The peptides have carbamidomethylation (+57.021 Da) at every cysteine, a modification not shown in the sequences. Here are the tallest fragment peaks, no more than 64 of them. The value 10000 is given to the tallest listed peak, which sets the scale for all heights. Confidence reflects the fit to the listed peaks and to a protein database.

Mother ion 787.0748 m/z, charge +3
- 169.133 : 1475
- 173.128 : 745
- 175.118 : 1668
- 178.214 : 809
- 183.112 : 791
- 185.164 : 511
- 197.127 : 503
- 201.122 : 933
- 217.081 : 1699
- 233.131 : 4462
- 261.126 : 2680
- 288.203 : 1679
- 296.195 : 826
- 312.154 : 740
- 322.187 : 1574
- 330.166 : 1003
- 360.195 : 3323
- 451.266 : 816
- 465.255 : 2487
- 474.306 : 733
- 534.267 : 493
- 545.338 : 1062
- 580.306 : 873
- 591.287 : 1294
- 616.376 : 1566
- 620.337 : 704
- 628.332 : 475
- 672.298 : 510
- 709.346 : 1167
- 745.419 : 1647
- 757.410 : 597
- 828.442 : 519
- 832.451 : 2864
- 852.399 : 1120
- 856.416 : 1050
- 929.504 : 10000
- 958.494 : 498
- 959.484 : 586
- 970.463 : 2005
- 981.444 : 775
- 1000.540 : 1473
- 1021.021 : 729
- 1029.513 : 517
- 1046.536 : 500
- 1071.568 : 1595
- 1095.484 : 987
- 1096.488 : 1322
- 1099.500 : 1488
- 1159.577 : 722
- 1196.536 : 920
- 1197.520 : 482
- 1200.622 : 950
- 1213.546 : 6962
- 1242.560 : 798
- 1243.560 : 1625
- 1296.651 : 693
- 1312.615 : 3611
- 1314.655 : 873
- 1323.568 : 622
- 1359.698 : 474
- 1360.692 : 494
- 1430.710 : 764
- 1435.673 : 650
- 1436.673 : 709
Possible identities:
#1 VTECLSLDKLEAAPSEAALVSR: 99%
Formula: C100H171N27O36S; Calculated monoisotopic mass: 2358.2101 Da; Intensity explained: 37%; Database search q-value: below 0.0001; Source protein: Phospholipid-transporting ATPase ABCA7 (ABCA7, Q8IZY2)
Marked peaks:
- 169.133 : 1475 ?
- 173.128 : 745 a2
- 175.118 : 1668 y1
- 178.214 : 809 ?
- 183.112 : 791 b2-18
- 185.164 : 511 ?
- 197.127 : 503 ?
- 201.122 : 933 b2
- 217.081 : 1699 ?
- 233.131 : 4462 ?
- 261.126 : 2680 ?
- 288.203 : 1679 ?
- 296.195 : 826 ?
- 312.154 : 740 b3-18
- 322.187 : 1574 ?
- 330.166 : 1003 b3
- 360.195 : 3323 ?
- 451.266 : 816 ?
- 465.255 : 2487 y9^2
- 474.306 : 733 y4
- 534.267 : 493 ?
- 545.338 : 1062 y5
- 580.306 : 873 b10^2
- 591.287 : 1294 ?
- 616.376 : 1566 y6
- 620.337 : 704 ?
- 628.332 : 475 ?
- 672.298 : 510 b6-18
- 709.346 : 1167 ?
- 745.419 : 1647 y7
- 757.410 : 597 ?
- 828.442 : 519 ?
- 832.451 : 2864 y8
- 852.399 : 1120 ?
- 856.416 : 1050 ?
- 929.504 : 10000 y9
- 958.494 : 498 ?
- 959.484 : 586 ?
- 970.463 : 2005 ?
- 981.444 : 775 ?
- 1000.540 : 1473 y10
- 1021.021 : 729 ?
- 1029.513 : 517 ?
- 1046.536 : 500 ?
- 1071.568 : 1595 y11
- 1095.484 : 987 ?
- 1096.488 : 1322 ?
- 1099.500 : 1488 ?
- 1159.577 : 722 ?
- 1196.536 : 920 ?
- 1197.520 : 482 ?
- 1200.622 : 950 y12
- 1213.546 : 6962 ?
- 1242.560 : 798 ?
- 1243.560 : 1625 ?
- 1296.651 : 693 ?
- 1312.615 : 3611 ?
- 1314.655 : 873 ?
- 1323.568 : 622 ?
- 1359.698 : 474 b12
- 1360.692 : 494 b12+i
- 1430.710 : 764 b13
- 1435.673 : 650 ?
- 1436.673 : 709 ?
Looks chimeric with: M[Oxidation]LVNENFEEYLR (2+), giving b2 261.13, y2 288.20, b3 360.20, y3 451.27, y5 709.35, y6 856.42, y7 970.46, y8 1099.50, y9 1213.55, y10 1312.62

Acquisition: Species of origin: Homo sapiens. Sample conditions: material: retinal pigment epithelium, organelle-enriched fraction; clinical group: early AMD (Minnesota Grading System stage 2). Enzyme: trypsin. Instrument = Orbitrap Fusion Lumos.